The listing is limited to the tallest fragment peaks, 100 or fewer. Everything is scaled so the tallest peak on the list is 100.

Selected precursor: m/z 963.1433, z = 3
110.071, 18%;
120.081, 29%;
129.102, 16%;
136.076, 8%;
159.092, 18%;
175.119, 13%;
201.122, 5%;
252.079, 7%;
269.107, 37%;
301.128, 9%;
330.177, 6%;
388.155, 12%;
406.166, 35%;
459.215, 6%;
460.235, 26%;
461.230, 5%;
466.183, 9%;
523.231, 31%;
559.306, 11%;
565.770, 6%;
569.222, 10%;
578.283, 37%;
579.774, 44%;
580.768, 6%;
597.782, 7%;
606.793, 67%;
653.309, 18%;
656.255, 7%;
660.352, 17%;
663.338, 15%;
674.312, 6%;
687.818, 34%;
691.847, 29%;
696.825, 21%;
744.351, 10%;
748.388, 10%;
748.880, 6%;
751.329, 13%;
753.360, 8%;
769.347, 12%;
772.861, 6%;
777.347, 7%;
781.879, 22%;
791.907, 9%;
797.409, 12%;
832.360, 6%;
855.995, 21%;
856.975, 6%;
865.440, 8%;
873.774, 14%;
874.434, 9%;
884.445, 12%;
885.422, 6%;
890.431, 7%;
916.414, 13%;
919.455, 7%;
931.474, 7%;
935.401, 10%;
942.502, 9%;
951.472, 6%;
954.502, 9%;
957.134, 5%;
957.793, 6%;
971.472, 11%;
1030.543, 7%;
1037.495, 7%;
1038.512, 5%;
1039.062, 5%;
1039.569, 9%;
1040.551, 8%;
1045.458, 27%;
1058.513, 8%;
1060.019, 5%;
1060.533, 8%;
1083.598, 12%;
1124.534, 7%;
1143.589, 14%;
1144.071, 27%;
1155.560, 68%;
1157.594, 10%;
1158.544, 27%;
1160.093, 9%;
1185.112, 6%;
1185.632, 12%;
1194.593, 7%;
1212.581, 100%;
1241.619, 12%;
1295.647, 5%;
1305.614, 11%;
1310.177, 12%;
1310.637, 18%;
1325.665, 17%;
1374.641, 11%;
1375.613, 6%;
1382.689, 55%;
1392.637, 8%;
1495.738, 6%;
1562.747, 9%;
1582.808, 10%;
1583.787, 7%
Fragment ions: H immonium 110.071; F immonium 120.081; Y immonium 136.076; y1 175.119; SI internal 201.122; b2 269.107; HY internal 301.128; b3-H2O 388.155; b3 406.166; y4 460.235; b8^2+ 523.231; y5 559.306; y11^2+ 578.283; b9^2+ 579.774; y12-H2O^2+ 597.782; y12^2+ 606.793; b10^2+ 653.309; b5 656.255; y6 660.352; y13^2+ 663.338; b11-H2O^2+ 687.818; y14^2+ 691.847; b11^2+ 696.825; y15^2+ 748.388; b6-H2O 751.329; b12^2+ 753.360; b6 769.347; b13^2+ 781.879; y16^2+ 791.907; y7 797.409; y17^2+ 865.440; y24^3+ 873.774; y8 884.445; b7 916.414; y25^3+ 919.455; parent-H2O^3+ 957.134; y9 971.472; b8 1045.458; y10 1058.513; y11 1155.560; b9 1158.544; y22^2+ 1160.093; y12 1212.581; y23^2+ 1241.619; b10 1305.614; y13 1325.665; b11-H2O 1374.641; y14 1382.689; b11 1392.637; b13 1562.747; y16 1582.808
Candidates, best first:
- MHHYSIFELFSIGIGPSSSHTVGPMR [firm]
Formula: C130H195N35O36S2
Explained intensity: 71%
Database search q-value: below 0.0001
Taxon: Akkermansia muciniphila

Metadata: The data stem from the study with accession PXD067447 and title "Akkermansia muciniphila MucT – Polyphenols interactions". Sample origin: Akkermansia muciniphila ATCC BAA-835. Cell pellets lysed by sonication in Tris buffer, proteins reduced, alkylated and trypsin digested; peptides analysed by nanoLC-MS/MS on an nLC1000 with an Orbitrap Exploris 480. Experimental condition: strain: MucT (ATCC BAA-835); material: cells; medium: basal medium; treatment: vehicle control; time: 12 h. The enzyme used for digestion was trypsin. Mass spectrometer: Orbitrap Exploris 480. Fragmentation method: HCD.